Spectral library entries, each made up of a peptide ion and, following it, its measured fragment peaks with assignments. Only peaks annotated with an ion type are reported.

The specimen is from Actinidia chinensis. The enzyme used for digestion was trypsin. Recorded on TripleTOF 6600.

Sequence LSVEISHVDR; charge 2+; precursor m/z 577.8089
102.056	143	imm. E
110.073	143	imm. H
173.129	143	a2
175.120	214	y1
183.116	143	b2-H2O
201.123	285	b2
282.178	285	b3-H2O
389.211	143	y3
429.245	214	b4
477.761	571	y8²⁺
521.274	357	y9²⁺
568.799	357	precursor-H2O²⁺
613.310	999	y5
855.431	928	y7
865.494	143	b8
954.490	597	y8
980.510	143	b9
1041.530	285	y9
ID confidence: 99%

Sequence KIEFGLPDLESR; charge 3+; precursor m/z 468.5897
120.082	15	imm. F
213.087	39	internal-PD
262.153	53	y2
358.684	999	y6²⁺
391.196	87	y3
504.279	116	y4
575.319	327	b5
619.305	174	y5
688.399	610	b6
698.357	24	y6-H2O
716.358	284	y6
900.478	84	b8
ID confidence: 99%

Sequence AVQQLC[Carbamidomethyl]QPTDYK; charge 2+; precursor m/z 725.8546
136.075	16	imm. Y
143.116	163	a2
147.112	40	y1
171.115	134	b2
228.135	16	internal-VQ
299.173	190	b3
310.176	241	y2
370.208	65	internal-QQL
425.202	76	y3
427.231	145	b4
512.320	48	a5
512.746	32	y8²⁺
522.298	57	b5-H2O
526.260	34	y4
530.240	48	internal-QQLC[Carbamidomethyl]
540.317	226	b5
623.303	999	y5
640.803	202	y10²⁺
700.349	89	b6
733.347	40	y6-H2O
734.339	137	y6-NH3
751.358	162	y6
828.403	129	b7
893.386	24	y7-H2O
894.367	48	y7-NH3
911.395	828	y7
1007.434	16	y8-NH3
1024.480	509	y8
1026.512	16	b9
1134.523	65	y9-H2O
1135.518	218	y9-NH3
1141.532	32	b10
1152.539	574	y9
1262.583	270	y10-H2O
1280.599	178	y10
1304.609	32	b11
1450.711	81	precursor
ID confidence: 99%

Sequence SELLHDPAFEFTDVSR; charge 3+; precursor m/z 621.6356
110.073	32	imm. H
120.081	576	imm. F
175.117	55	y1
189.088	78	a2
217.082	88	b2
249.124	96	internal-FT
253.094	28	internal-HD
262.152	115	y2
277.120	134	internal-FE
330.171	28	b3
361.222	204	y3
362.686	60	y6²⁺
396.700	23	b7²⁺
421.186	46	internal-HDPA
458.239	23	y4-H2O
476.247	490	y4
479.261	41	internal-LLHD
500.740	32	y8²⁺
505.748	56	b9²⁺
577.295	945	y5
578.304	100	y5 isotope
580.311	60	b5
694.325	46	b12²⁺
695.336	235	b6
706.356	52	y6-H2O
724.364	999	y6
767.374	32	y13²⁺
792.391	60	b7
823.906	51	y14²⁺
835.398	178	y7-H2O
835.432	69	a8
853.405	497	y7
863.426	864	b8
982.477	60	y8-H2O
992.477	74	b9-H2O
1000.470	161	y8
1010.493	302	b9
1121.542	46	b10-H2O
1139.542	876	b10
1286.628	51	b11
ID confidence: 99%